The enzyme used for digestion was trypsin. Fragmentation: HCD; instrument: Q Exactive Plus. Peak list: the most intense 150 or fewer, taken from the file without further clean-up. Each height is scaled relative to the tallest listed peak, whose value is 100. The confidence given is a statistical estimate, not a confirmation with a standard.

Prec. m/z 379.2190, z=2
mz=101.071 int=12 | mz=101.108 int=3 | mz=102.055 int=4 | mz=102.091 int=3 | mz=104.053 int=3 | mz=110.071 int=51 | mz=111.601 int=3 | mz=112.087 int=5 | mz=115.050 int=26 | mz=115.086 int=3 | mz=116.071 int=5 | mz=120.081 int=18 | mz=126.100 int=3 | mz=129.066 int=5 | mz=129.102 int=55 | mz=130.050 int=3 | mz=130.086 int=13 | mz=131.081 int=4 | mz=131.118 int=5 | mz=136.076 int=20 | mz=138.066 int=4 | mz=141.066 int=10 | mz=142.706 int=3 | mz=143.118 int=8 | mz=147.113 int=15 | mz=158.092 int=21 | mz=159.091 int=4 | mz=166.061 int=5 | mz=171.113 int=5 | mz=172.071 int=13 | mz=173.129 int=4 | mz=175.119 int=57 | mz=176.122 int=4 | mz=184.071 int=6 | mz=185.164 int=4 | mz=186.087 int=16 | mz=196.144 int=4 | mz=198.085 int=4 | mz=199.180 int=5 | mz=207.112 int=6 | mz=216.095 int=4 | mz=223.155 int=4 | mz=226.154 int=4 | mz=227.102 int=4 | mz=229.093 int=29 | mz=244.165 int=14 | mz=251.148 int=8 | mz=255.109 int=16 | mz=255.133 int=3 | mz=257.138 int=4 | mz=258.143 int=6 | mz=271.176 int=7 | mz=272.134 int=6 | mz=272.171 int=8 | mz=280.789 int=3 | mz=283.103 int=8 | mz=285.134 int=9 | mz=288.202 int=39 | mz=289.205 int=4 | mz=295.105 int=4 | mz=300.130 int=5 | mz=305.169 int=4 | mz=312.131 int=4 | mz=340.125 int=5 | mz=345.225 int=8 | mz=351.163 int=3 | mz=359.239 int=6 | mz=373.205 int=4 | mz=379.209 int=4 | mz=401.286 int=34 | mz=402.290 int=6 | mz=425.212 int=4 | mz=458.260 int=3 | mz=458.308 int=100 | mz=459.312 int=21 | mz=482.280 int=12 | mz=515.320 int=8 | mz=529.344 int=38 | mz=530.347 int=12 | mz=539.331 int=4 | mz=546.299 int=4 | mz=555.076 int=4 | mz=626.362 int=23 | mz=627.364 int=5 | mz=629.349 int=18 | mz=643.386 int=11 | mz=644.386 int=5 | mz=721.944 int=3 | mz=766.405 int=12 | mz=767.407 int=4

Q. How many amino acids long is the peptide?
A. Residues: 7.

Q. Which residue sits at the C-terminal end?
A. R = arginine.

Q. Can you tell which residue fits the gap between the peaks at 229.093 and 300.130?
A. The observed gap, 71.037, agrees with the residue mass of alanine (A), 71.037.

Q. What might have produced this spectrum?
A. NNAGILR
Confidence in the match: 98%

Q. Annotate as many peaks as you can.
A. 101.071 is int AG-CO, 112.087 is imm. R-NH3, 129.066 is int AG, 143.118 is int GI-CO, 158.092 is y1-NH3, 171.113 is int GI, 175.119 is y1, 176.122 is y1 isotope, 186.087 is int NA, 229.093 is b2, 271.176 is y2-NH3, 272.134 is a3, 283.103 is b3-NH3, 288.202 is y2, 289.205 is y2 isotope, 300.130 is b3, 340.125 is b4-NH3, 401.286 is y3, 402.290 is y3 isotope, 458.308 is y4, 459.312 is y4 isotope, 529.344 is y5, 530.347 is y5 isotope, 626.362 is y6-NH3, 627.364 is y6-NH3 isotope, 643.386 is y6, 644.386 is y6 isotope